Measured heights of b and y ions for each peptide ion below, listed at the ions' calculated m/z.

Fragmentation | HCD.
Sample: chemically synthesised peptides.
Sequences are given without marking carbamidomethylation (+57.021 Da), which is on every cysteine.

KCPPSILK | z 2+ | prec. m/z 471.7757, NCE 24
147.113	32	y1
260.197	6	y2
289.133	29	b2
407.728	7	y7++
557.366	4	y5
654.419	100	y6
683.354	10	b6
796.439	6	b7
814.449	31	y7

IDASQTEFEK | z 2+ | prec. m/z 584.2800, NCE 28
147.113	8	y1
229.118	100	b2
276.155	6	y2
300.155	21	b3
387.187	4	b4
391.190	3	y6++
423.224	14	y3
434.706	3	y7++
470.225	5	y8++
515.246	2	b5
527.738	1	y9++
552.266	9	y4
616.294	1	b6
653.314	26	y5
745.336	1	b7
781.373	19	y6
868.405	40	y7
892.405	1	b8
939.442	73	y8
1021.447	1	b9
1054.469	59	y9

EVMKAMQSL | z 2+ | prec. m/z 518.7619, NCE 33
132.102	84	y1
219.134	100	y2
229.118	24	b2
347.193	7	y3
478.233	6	y4
488.254	4	b4
559.291	13	b5
677.365	24	y6
690.331	15	b6
808.406	42	y7
818.390	8	b7
905.422	4	b8

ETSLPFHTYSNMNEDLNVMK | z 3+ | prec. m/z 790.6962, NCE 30
147.113	29	y1
231.098	25	b2
278.153	54	y2
318.130	18	b3
377.222	19	y3
491.265	35	y4
604.349	43	y5
719.376	51	y6
812.394	2	b7
848.418	73	y7
921.911	7	y15++
962.461	100	y8
970.438	57	y16++
1026.979	7	y17++
1070.495	17	y18++
1093.502	22	y9
1163.537	7	b10
1207.545	11	y10
1277.580	15	b11
1294.577	20	y11
1457.640	13	y12
1558.688	13	y13

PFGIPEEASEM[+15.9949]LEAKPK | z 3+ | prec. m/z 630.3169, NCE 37
147.113	11	y1
244.166	83	y2
245.128	30	b2
302.150	100	b3
343.216	1	y6++
372.261	15	y3
415.234	41	b4
416.733	4	y7++
443.298	21	y4
512.287	4	b5
524.771	3	y9++
560.289	2	y10++
572.340	19	y5
624.811	2	y11++
641.329	15	b6
685.424	17	y6
689.332	2	y12++
737.858	22	y13++
770.372	12	b7
832.460	10	y7
841.409	5	b8
928.441	2	b9
961.502	4	y8
1048.534	8	y9
1057.484	1	b10
1119.571	6	y10
1204.519	1	b11
1248.614	6	y11
1377.657	3	y12
1474.709	3	y13

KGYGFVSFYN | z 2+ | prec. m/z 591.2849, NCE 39
133.061	100	y1
186.124	3	b2
296.124	26	y2
349.187	7	b3
370.192	1	b7++
406.208	4	b4
443.193	1	y3
553.277	16	b5
652.345	11	b6
739.377	12	b7
886.446	12	b8
1049.509	1	b9